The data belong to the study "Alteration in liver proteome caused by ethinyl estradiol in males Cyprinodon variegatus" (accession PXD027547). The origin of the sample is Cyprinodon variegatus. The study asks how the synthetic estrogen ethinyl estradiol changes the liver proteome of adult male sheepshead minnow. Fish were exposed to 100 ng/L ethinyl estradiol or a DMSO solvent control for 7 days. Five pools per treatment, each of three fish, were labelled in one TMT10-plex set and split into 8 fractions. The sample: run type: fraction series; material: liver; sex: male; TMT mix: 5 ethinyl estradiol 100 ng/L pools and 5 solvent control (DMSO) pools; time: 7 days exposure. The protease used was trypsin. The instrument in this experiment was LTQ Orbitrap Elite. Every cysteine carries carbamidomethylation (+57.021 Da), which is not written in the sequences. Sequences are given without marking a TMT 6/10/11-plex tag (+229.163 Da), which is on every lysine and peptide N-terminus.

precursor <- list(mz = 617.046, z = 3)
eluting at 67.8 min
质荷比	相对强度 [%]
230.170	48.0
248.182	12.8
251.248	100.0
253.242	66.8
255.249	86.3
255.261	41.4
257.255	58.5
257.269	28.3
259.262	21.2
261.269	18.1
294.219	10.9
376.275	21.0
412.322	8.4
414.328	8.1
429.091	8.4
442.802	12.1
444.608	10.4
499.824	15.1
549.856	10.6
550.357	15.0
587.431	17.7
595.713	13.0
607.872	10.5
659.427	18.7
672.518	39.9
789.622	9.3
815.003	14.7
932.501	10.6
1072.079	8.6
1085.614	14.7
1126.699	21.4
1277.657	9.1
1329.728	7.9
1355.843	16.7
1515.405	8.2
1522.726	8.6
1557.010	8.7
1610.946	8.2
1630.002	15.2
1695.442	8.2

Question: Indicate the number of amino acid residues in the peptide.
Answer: 10 amino acid residues.

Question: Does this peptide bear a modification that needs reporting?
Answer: Yes. To be listed: oxidation on M8.

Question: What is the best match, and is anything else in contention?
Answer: KLPSNQSM[+15.9949]IK
Probability correct: 0.98

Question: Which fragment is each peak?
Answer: tag ion = 230.170, a2 = 672.518, b6 = 1126.699, y1 = 376.275, y4-64 = 659.427, b1 = 587.431, b5^2 = 499.824, y8-64 = 1085.614, parent-64^3 = 595.713, b4^2 = 442.802, b1^2 = 294.219

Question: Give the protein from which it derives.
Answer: Flavin-containing monooxygenase (A0A3Q2DQ20), residues 362 to 371 (not unique: other genes encoding it, 1).

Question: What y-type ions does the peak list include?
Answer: y1.

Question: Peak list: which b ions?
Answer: b1, b4, b5 and b6.

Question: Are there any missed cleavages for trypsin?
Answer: n = 1; after K1.